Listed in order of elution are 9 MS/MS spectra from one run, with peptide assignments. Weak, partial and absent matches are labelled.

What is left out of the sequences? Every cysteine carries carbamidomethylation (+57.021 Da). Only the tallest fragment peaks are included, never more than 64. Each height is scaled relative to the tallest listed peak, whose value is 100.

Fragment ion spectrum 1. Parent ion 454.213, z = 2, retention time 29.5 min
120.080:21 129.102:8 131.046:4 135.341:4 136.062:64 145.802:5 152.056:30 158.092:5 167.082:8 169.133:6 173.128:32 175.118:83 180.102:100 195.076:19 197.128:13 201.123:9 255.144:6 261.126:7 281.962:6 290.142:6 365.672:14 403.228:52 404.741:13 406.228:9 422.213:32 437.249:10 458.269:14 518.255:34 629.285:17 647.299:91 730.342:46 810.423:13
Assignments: 175.12 y1 +R, 290.14 y2 +D, 403.23 y3 +L, 518.26 y4 +D, 647.30 y5 +E, 261.13 b2 +LM[Oxidation], 158.09 y1-NH3, 629.29 y5-H2O, 197.13 b2-CH4SO, 422.21 prec-CH4SO++
Shortlist:
#1 LM[Oxidation]EDLDR (confidence 99%)

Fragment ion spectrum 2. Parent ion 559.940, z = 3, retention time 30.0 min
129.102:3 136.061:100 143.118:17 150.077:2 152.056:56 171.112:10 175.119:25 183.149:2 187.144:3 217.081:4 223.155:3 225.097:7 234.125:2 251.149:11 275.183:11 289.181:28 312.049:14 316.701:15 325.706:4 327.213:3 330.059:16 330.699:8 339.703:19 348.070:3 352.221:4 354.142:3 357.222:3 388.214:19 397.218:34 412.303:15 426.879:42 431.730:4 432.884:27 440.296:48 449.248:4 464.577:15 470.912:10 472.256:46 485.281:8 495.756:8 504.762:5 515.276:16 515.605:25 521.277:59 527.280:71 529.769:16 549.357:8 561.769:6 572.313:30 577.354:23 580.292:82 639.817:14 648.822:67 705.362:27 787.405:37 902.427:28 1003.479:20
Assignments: 175.12 y1 +R, 327.21 b3 +RGI, 440.30 b4 +L, 577.35 b5 +H, 289.18 b5++, 339.70 b6++ +T, 397.22 b7++ +D, 504.76 b9++ +SQ, 357.22 y3-H3PO4, 485.28 y4-H3PO4, 572.31 y5-H3PO4, 787.41 y7-H3PO4, 902.43 y8-H3PO4, 1003.48 y9-H3PO4, 330.70 b6-H2O++, 388.21 b7-H2O++, 431.73 b8-H2O++, 495.76 b9-H2O++, 412.30 a4, 549.36 a5, 527.28 prec-H3PO4+++, 354.14 internal-HTD
Shortlist:
#1 RGILHTDSQSQS[Phospho]LR (confidence 80%)
#2 RGILHTDSQS[Phospho]QSLR (confidence 15%)
The doubt is over which residue is modified.

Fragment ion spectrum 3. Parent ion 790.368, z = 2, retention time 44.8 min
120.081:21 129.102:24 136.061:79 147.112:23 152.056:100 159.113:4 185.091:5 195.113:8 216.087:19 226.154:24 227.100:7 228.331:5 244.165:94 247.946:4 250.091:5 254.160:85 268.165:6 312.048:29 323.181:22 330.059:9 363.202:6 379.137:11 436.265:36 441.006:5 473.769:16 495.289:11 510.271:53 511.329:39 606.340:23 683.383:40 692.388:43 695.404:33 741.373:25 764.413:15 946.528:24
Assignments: 147.11 y1 +K, 244.17 y2 +P, 511.33 y5 +PGL, 695.40 y7 +PS, 254.16 b2 +RP, 129.10 y1-H2O, 226.15 y2-H2O, 323.18 b3-H3PO4, 436.27 b4-H3PO4, 741.37 prec-H3PO4++, 268.17 internal-PGL
Shortlist:
#1 RPS[Phospho]LPSS[Phospho]PSPGLPK (confidence 65%)
#2 RPS[Phospho]LPS[Phospho]SPSPGLPK (confidence 30%)
The doubt is over which residue is modified.

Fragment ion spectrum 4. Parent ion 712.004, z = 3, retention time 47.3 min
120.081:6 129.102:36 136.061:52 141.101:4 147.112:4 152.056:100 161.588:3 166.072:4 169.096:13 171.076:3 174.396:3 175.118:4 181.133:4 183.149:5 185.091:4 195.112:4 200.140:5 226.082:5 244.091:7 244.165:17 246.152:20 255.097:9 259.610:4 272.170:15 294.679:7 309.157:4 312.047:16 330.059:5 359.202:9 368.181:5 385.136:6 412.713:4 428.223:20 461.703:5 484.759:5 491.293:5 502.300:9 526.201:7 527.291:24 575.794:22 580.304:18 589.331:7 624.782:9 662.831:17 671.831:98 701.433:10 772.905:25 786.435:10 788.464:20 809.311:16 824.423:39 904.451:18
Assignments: 175.12 y1 +R, 272.17 y2 +P, 359.20 y3 +S, 526.20 y4 +S[Phospho], 200.14 b2 +KA, 491.29 b5 +PPP, 246.15 b5++, 294.68 b6++ +P, 701.43 b7 +I, 788.46 b8 +S, 428.22 y4-H3PO4, 527.29 y5-H3PO4, 809.31 y7-H3PO4, 461.70 y8-H3PO4++, 624.78 y11-H3PO4++, 502.30 internal-PPPPI, 589.33 internal-PPPPIS
Shortlist:
#1 KAPPPPISPTQLS[Phospho]DVS[Phospho]SPR (confidence 85%)
#2 KAPPPPISPTQLS[Phospho]DVSS[Phospho]PR (confidence 15%)
The doubt is over which residue is modified.

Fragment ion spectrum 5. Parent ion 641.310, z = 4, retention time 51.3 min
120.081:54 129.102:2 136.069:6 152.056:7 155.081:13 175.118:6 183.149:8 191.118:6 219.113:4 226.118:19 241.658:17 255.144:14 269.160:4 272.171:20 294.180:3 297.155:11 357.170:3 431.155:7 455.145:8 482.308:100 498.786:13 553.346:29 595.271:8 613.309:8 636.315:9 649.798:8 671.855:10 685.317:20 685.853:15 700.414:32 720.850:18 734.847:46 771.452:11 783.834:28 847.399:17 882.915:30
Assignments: 175.12 y1 +R, 272.17 y2 +P, 482.31 y4 +PI, 241.66 y4++, 553.35 y5 +A, 700.41 y6 +F, 771.45 y7 +A, 498.79 y10++ +PGA, 455.15 b3 +MRS[Phospho], 783.83 b14++, 255.14 y2-NH3, 357.17 b3-H3PO4, 649.80 b12-H3PO4++, 685.32 b13-H3PO4++, 734.85 b14-H3PO4++, 847.40 b17-H3PO4++, 882.92 b18-H3PO4++, 155.08 internal-PG, 191.12 internal-AF-CO, 219.11 internal-AF, 226.12 internal-PQ, 297.16 internal-QPA, 120.08 imm. F
Shortlist:
#1 MRS[Phospho]PQPARPGS[Phospho]AAVPGAAFAPIPR (confidence 90%)

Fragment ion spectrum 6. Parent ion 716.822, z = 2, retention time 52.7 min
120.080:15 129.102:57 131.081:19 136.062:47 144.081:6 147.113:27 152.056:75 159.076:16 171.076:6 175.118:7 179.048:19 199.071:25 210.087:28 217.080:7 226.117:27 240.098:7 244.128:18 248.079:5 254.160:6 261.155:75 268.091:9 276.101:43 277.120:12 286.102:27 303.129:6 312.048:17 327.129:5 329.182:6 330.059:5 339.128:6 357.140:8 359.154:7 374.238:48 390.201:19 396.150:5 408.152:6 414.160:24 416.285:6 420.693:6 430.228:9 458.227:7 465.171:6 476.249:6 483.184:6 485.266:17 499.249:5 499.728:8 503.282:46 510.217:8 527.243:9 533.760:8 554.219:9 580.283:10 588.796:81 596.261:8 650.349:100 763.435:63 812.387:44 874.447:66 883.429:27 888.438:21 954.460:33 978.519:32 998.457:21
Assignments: 147.11 y1 +K, 261.16 y2 +N, 374.24 y3 +L, 503.28 y4 +E, 650.35 y5 +F, 763.44 y6 +I, 978.52 y8 +SQ, 159.08 b2 +AS, 129.10 y1-H2O, 244.13 y2-NH3, 485.27 y4-H2O, 588.80 y10-H3PO4++, 357.14 b4-H3PO4, 131.08 a2, 199.07 internal-ES-H2O, 217.08 internal-ES, 277.12 internal-FE, 329.18 internal-SQI, 390.20 internal-IFE, 458.23 internal-ESQI, 476.25 internal-SQIF, 120.08 imm. F
Shortlist:
#1 ASS[Phospho]ESQIFELNK (confidence 95%)

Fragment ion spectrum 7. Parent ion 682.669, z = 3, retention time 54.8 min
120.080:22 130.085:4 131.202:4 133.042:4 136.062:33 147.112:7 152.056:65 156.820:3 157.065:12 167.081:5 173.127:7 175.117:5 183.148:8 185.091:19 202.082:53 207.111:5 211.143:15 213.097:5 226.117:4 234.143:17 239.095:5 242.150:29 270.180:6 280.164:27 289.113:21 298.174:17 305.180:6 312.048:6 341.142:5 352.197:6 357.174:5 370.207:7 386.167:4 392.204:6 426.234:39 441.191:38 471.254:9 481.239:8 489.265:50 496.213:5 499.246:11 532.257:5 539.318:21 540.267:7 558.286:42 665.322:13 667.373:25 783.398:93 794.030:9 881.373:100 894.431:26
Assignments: 147.11 y1 +K, 234.14 y2 +S, 305.18 y3 +A, 489.27 y5 +PS, 881.37 y8 +PQS[Phospho], 441.19 y8++, 202.08 b2 +SN, 289.11 b3 +S, 386.17 b4 +P, 499.25 b5 +L, 130.09 y1-NH3, 471.25 y5-H2O, 558.29 y6-H3PO4, 783.40 y8-H3PO4, 392.20 y8-H3PO4++, 496.21 y9-H2O++, 481.24 b5-H2O, 665.32 b7-H2O, 167.08 internal-SP-H2O, 183.15 internal-PL-CO, 185.09 internal-SP, 211.14 internal-PL, 226.12 internal-QP, 242.15 internal-IQ, 280.16 internal-SPL-H2O, 298.17 internal-SPL, 370.21 internal-QLQ, 426.23 internal-PSIQ, 539.32 internal-PSIQL, 667.37 internal-PSIQLQ
Shortlist:
#1 SNSPLPSIQLQPQS[Phospho]PSASK (confidence 98%)

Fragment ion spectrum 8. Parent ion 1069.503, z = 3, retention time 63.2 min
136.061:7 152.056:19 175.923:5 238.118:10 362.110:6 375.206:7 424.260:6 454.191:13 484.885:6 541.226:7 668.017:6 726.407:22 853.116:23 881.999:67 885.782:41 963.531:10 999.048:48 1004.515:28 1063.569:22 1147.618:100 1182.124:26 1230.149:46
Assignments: 726.41 y14++, 882.00 y17++ +PIT, 963.53 y18++ +Y, 999.05 y19++ +A, 1063.57 y20++ +E, 1147.62 y22++ +PA, 1182.12 y23-H3PO4++, 454.19 b5-H3PO4, 362.11 internal-PPS[Phospho]
Shortlist:
#1 T[Phospho]PDSAPPS[Phospho]PAEAYPITPASVSARPPVAFPR (confidence 65%)
#2 TPDS[Phospho]APPS[Phospho]PAEAYPITPASVSARPPVAFPR (confidence 20%)
The doubt is over which residue is modified.

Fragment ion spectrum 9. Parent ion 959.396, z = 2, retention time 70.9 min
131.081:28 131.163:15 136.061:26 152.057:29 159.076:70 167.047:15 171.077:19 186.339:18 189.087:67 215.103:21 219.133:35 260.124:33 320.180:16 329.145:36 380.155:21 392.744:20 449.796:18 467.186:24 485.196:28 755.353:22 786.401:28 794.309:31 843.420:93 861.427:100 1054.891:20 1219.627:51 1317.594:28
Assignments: 219.13 y2 +SL, 320.18 y3 +T, 786.40 y7, 1317.59 y12, 159.08 b2 +SA, 260.12 b3 +T, 1219.63 y12-H3PO4, 329.15 b4-H3PO4, 131.08 a2
Shortlist:
#1 SATS[Phospho]SSPGS[Phospho]PLHSLETSL (confidence 50%)
#2 SATSSS[Phospho]PGS[Phospho]PLHSLETSL (confidence 20%)
#3 SATSS[Phospho]SPGS[Phospho]PLHSLETSL (confidence 5%)
#4 SAT[Phospho]SSSPGS[Phospho]PLHSLETSL (confidence 5%)
The doubt is over which residue is modified.

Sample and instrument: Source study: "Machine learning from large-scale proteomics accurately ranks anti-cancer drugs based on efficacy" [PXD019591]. Taxonomy: Homo sapiens. Urea lysis, trypsin digestion, Oasis HLB desalting, TiO2 phosphopeptide enrichment; LC-MS/MS on Dionex UltiMate 3000 with Q Exactive Plus, 60 min gradient, data-dependent HCD acquisition. The sample: material: cancer cell line. Enzyme: trypsin. MS instrument: Q Exactive Plus.